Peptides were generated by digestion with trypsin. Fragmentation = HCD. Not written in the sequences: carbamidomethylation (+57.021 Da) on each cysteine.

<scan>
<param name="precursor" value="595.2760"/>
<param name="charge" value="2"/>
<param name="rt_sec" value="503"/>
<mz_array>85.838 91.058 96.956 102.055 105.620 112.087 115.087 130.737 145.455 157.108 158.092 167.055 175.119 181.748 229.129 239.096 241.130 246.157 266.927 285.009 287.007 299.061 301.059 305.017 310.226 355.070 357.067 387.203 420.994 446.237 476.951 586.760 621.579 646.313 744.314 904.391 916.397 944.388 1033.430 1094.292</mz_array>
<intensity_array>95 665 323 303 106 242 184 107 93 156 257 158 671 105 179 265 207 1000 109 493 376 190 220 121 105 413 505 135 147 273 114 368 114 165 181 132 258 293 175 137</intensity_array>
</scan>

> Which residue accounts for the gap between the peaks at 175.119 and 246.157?
Gap: 71.038 | Match: alanine (A) | Residue mass: 71.037

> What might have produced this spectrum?
- REEEAEAEAR, 0.99

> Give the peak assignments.
- y1, 175.119
- y2, 246.157
- y4, 446.237
- y6, 646.313
- y8, 904.391
- y9, 1033.430
- b6, 744.314
- b8, 944.388
- y1-H2O, 157.108
- y1-NH3, 158.092
- y2-NH3, 229.129
- a3, 387.203
- a8, 916.397
- prec-NH3 2+, 586.760
- immonium E, 102.055
- immonium R-NH3, 112.087

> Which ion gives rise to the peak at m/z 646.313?
Peak m/z 646.313 -> y6: the last 6 residues (AEAEAR), charge 1+.